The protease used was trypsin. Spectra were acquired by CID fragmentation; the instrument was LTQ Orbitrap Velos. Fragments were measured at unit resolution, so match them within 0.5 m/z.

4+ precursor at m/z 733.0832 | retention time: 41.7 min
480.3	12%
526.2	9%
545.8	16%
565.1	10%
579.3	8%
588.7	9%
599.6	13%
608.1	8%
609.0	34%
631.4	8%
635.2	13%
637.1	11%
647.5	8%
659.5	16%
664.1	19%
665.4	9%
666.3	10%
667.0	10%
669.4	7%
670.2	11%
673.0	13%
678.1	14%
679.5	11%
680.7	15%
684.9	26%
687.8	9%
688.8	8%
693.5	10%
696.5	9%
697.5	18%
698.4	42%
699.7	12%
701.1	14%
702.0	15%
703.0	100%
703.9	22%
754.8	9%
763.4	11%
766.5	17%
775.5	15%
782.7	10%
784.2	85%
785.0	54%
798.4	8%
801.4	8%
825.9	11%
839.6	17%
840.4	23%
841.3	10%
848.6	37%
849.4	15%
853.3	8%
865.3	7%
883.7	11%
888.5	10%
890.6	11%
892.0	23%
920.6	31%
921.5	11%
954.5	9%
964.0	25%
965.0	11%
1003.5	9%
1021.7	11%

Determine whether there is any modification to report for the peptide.
Yep: a heavy SILAC label on R28.

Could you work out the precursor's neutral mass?
Subtract 1.00728 from the m/z and multiply the result by 4: 2928.304 Da.

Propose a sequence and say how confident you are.
LSHTSSTSSDSGSQYSTSSQSTFVAHSR(+10.01) - 99%

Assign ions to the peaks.
480.3: y4, 526.2: b5, 579.3: y5, 608.1: y17-H2O+++, 609.0: y11++, 703.0: y13++, 763.4: b15++, 784.2: y14++, 801.4: b8, 848.6: y15++, 888.5: b9, 892.0: y16++ or b18-H2O++, 920.6: y17++, 964.0: y18++, 1003.5: b10, 1021.7: y19++